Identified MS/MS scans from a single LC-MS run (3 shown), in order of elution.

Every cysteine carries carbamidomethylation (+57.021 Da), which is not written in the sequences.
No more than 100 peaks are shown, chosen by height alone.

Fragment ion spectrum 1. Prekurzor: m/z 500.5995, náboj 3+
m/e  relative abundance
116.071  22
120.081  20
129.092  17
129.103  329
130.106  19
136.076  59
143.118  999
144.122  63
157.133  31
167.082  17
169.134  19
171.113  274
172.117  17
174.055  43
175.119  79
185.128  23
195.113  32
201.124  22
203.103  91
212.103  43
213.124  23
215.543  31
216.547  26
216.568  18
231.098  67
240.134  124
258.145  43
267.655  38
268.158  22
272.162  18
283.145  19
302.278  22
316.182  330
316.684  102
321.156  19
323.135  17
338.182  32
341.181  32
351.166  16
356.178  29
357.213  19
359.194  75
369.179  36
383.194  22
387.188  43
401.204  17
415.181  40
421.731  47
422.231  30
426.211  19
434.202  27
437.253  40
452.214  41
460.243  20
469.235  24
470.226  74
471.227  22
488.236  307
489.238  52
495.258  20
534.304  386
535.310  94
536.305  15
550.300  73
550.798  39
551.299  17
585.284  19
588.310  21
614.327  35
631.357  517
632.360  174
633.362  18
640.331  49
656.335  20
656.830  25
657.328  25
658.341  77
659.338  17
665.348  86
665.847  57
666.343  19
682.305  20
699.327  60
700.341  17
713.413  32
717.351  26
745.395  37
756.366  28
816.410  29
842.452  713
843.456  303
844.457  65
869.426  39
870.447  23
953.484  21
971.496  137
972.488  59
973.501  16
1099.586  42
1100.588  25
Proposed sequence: AVTEKEPNPPVYR (firm)
Molecular formula: C67H106N18O21 | Explained intensity: 81% | Measured neutral mass: 1498.777 Da | Residues the ladder does not order: A1-V2
Peak assignments: y1 = 175.12; y2 = 338.18; y3 = 437.25; y4 = 534.30; y4 2+ = 267.66; y5 = 631.36; y5 2+ = 316.18; y6 = 745.40; y7 = 842.45; y7 2+ = 421.73; y8 = 971.50; y9 = 1099.59; y9 2+ = 550.30; y11 2+ = 665.35; b2 = 171.11; b3 = 272.16; b4 = 401.20; b6 = 658.34; y2-NH3 = 321.16; y5-NH3 = 614.33; y8-H2O = 953.48; y11-H2O 2+ = 656.34; y11-NH3 2+ = 656.83; b4-H2O = 383.19; b6-H2O = 640.33; a2 = 143.12; internal PP = 195.11; internal VT = 201.12; internal TE-CO = 203.10; internal PN = 212.10; internal TE = 231.10; internal EK-H2O = 240.13; internal EK = 258.15; internal TEK-H2O = 341.18; internal TEK = 359.19; internal EKE-H2O = 369.18; internal EKE = 387.19; internal TEKE = 488.24; Imm-Y = 136.08; a2 13C = 144.12; b2 13C = 172.12; y4 2+ 13C = 268.16; y5 2+ 13C = 316.68; y7 2+ 13C = 422.23; internal TEKE 13C = 489.24; y4 13C = 535.31; y9 2+ 13C = 550.80; y9 2+ 13C2 = 551.30; y5 13C = 632.36; y5 13C2 = 633.36; y11-NH3 2+ 13C = 657.33; b6 13C = 659.34; y11 2+ 13C = 665.85; y11 2+ 13C2 = 666.34; y7 13C = 843.46; y7 13C2 = 844.46; y9 13C = 1100.59

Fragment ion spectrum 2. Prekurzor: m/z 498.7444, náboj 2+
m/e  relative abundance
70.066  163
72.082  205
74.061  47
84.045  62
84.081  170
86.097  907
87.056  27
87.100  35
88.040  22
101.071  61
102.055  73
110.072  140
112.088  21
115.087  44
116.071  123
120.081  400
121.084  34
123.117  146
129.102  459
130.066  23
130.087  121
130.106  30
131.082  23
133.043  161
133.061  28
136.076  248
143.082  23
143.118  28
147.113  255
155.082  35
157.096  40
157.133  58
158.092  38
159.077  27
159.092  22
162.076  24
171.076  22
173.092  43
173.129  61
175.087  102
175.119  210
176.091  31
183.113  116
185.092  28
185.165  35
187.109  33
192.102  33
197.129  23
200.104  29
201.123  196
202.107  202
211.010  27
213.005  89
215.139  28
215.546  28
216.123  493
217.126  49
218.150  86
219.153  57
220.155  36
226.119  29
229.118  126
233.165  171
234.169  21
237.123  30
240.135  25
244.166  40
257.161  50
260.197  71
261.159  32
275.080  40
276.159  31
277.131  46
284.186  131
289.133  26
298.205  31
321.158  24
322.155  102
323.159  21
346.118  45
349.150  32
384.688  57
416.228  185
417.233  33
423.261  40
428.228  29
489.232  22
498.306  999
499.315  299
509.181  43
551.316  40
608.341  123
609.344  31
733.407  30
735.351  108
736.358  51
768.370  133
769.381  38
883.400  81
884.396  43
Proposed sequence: LDCGGAYIK (firm)
Molecular formula: C43H69N11O14S | Explained intensity: 35% | Measured neutral mass: 995.474 Da | Residues the ladder does not order: G5-A6
Peak assignments: y1 = 147.11; y2 = 260.20; y3 = 423.26; y5 = 551.32; y5 2+ = 276.16; y6 = 608.34; y7 = 768.37; y7 2+ = 384.69; y8 = 883.40; b2 = 229.12; y1-H2O = 129.10; y1-NH3 = 130.09; a2 = 201.12; internal CGG = 275.08; internal CGGA = 346.12; internal GGAY = 349.15; Imm-K-NH3 = 84.08; Imm-L/I = 86.10; Imm-D = 88.04; Imm-C(cam) = 133.04; Imm-Y = 136.08; Imm-L/I 13C = 87.10; y1-H2O 13C = 130.11; y6 13C = 609.34; y8 13C = 884.40

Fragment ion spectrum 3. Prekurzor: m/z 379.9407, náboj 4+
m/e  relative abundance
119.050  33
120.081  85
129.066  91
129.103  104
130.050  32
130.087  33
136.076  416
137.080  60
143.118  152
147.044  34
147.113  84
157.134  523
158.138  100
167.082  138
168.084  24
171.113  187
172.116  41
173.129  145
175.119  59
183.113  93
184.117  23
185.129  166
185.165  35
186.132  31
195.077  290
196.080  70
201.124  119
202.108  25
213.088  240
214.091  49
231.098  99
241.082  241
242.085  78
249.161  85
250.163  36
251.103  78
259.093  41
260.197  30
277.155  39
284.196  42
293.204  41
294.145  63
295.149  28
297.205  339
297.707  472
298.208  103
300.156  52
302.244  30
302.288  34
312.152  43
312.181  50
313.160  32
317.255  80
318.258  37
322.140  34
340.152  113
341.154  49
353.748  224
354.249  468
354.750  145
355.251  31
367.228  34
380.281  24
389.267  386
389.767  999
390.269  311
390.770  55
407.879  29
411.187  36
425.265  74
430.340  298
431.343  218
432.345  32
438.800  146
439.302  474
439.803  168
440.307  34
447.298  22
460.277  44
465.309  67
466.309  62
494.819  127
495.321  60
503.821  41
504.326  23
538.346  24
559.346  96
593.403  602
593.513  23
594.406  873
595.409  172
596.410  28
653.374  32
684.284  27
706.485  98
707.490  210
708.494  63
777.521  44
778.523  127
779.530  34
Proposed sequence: DYQDDKVDIIHR (good)
Molecular formula: C65H101N19O23 | Explained intensity: 6% | Measured neutral mass: 1515.734 Da | Residues the ladder does not order: D1-V7
Peak assignments: y1 = 175.12; y2 = 312.18; y3 = 425.27; y4 = 538.35; y5 = 653.37; a2 = 251.10; Imm-Y = 136.08; Imm-Y 13C = 137.08

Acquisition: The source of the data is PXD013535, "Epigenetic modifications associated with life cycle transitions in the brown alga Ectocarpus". The sample was prepared from Ectocarpus siliculosus. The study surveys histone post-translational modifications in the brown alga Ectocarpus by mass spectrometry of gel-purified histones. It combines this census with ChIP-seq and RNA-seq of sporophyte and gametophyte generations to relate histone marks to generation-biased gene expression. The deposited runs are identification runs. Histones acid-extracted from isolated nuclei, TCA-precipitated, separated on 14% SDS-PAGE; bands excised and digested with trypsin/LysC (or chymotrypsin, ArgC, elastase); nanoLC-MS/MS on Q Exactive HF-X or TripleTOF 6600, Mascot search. The sample: strain: Ec32; material: histones from isolated nuclei; extract: acid-extracted histones, SDS-PAGE gel band, protease digest. For digestion, trypsin was used. The peptide ions were fragmented by HCD; the mass spectrometer was Q Exactive HF-X.